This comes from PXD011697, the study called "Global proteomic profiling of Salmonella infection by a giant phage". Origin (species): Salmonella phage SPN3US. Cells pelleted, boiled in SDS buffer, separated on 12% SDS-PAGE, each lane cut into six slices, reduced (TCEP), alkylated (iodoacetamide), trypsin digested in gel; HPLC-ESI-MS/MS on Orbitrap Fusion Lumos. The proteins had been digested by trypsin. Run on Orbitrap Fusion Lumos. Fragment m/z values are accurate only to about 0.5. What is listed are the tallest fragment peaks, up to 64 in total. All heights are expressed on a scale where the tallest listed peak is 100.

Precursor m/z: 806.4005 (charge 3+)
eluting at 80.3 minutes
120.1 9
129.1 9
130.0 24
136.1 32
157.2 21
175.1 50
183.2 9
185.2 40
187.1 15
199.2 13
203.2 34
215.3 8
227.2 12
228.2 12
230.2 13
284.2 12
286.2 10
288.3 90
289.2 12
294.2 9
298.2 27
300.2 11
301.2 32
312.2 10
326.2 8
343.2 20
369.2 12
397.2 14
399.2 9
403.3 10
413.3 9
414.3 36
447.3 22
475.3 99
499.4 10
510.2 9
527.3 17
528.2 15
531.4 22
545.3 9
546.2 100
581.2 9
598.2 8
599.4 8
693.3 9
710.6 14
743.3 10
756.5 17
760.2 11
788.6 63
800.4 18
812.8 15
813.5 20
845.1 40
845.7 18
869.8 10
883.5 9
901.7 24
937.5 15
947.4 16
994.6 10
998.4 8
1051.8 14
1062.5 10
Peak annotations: y1 +R = 175.1; y2 +L = 288.3; y3 +D = 403.3; y4 +K = 531.4; y6 +PD = 743.3; y7 +G = 800.4; y8 +M(ox) = 947.4; y9 +D = 1062.5; y12++ +ELD = 710.6; y13++ +V = 760.2; y14++ +G = 788.6; y15++ +I = 845.1; y16++ +I = 901.7; y18++ +DA = 994.6; y19++ +N = 1051.8; b2 +TT = 203.2; b5 +LND = 545.3; b10 = 998.4; y1-H2O = 157.2; b2-H2O = 185.2; b3-H2O = 298.2; b4-NH3 = 413.3
Sequences that fit:
* TTLNDAIIGVELDDM(ox)GPDKDLR (near certain, 99%)
Molecular formula: C101H169N27O39S
Theoretical neutral mass: 2416.1792 Da
Error: +0.2 ppm
Share of listed intensity explained: 42%
Bond coverage: 17 of 21
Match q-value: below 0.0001
Protein's organism: Salmonella phage
Order taken from the database: E11-D13, P17-D18